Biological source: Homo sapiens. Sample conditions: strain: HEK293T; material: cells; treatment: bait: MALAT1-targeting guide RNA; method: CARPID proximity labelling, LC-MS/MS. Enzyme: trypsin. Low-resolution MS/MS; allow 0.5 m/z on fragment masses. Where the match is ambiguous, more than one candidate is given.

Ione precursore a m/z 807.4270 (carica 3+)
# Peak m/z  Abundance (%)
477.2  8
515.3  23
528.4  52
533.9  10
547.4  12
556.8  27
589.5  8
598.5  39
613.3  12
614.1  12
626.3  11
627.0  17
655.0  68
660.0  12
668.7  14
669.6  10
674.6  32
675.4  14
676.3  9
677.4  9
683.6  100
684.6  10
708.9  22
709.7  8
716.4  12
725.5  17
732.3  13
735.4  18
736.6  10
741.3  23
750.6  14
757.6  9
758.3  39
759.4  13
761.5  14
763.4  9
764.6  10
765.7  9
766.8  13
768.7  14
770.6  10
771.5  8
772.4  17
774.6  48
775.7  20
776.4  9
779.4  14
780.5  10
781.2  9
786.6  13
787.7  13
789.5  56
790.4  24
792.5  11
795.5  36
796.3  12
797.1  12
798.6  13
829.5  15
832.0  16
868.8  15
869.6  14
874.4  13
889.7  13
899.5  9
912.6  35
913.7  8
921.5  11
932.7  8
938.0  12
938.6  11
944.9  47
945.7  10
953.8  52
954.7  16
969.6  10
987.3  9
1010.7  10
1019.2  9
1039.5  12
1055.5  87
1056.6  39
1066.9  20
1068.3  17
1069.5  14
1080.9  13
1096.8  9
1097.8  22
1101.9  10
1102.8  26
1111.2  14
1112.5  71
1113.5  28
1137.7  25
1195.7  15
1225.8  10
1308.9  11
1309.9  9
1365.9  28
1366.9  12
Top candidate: LRPEGLTSVLELGPEADQPEAAK - 0.99
Modified residues: none
Chemical formula: C105H174N28O37
Monoisotopic mass: 2419.2595 Da
Error: -0.1 ppm
Bond coverage: 9 of 22
Taxon: Homo sapiens
Observed mass: 2419.259 Da
Cleavage: one end was not made by the enzyme
Assignments:
y(5)	515.3
y(7)	758.3
y(8)	829.5
y(10)	1055.5
y(10)++	528.4
y(11)	1112.5
y(11)++	556.8
y(12)	1225.8
y(12)++	613.3
b(11)	1195.7
b(11)++	598.5
b(12)	1308.9
b(12)++	655.0
b(13)	1365.9
b(13)++	683.6
b(14)++	732.3
b(16)++	832.0
b(17)++	889.7
b(18)++	953.8
b(22)++	1137.7
b(13)-H2O++	674.6
b(20)++ or b(10)	1066.9
y(7) iso1	759.4
y(10) iso1	1056.6
y(11) iso1	1113.5
b(12) iso1	1309.9
b(13) iso1	1366.9